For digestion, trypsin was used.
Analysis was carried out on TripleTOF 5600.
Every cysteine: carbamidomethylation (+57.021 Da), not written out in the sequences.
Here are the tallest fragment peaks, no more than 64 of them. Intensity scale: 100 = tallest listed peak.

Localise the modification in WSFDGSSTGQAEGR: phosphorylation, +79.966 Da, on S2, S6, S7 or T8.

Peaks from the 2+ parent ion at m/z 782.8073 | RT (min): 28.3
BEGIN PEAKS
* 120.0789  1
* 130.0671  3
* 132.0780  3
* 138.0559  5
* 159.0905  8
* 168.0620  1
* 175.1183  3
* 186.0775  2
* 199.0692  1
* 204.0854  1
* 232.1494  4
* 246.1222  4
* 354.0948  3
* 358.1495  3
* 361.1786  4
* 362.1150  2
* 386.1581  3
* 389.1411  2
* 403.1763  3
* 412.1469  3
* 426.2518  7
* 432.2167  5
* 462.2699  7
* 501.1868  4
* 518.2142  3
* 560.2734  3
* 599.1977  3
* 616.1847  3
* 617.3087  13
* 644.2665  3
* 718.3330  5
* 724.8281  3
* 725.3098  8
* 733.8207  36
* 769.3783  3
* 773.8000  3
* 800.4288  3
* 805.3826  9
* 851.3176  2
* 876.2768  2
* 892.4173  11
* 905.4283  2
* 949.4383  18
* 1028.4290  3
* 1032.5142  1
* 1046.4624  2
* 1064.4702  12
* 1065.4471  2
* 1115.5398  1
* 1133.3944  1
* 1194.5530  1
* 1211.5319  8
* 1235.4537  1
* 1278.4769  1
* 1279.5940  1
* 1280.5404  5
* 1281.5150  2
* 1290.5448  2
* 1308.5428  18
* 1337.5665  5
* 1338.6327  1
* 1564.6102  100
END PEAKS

The site of modification is S2; the peptide is WS(ph)FDGSSTGQAEGR. S2, not S6, is consistent with y9 at 892.4173, y10 at 949.4383 and y11 at 1064.4702. Ion evidence (y9 at 892.4173, y10 at 949.4383 and y11 at 1064.4702) fits S2, not S7. Supporting ion data: y9 at 892.4173, y10 at 949.4383 and y11 at 1064.4702. Fit: S2, not T8.

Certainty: firm, 99%
Ions assigned: 175.1183 = y1 | 361.1786 = y3 | 432.2167 = y4 | 560.2734 = y5 | 617.3087 = y6 | 805.3826 = y8 | 892.4173 = y9 | 949.4383 = y10 | 1064.4702 = y11 | 1211.5319 = y12 | 616.1847 = b4 | 1133.3944 = b10 | 1046.4624 = y11-H2O | 1280.5404 = y13-H3PO4 | 403.1763 = b3-H3PO4 | 733.8207 = parent-H3PO4²⁺ | 773.8000 = parent-H2O²⁺ | 1564.6102 = parent | 120.0789 = immonium F | 159.0905 = immonium W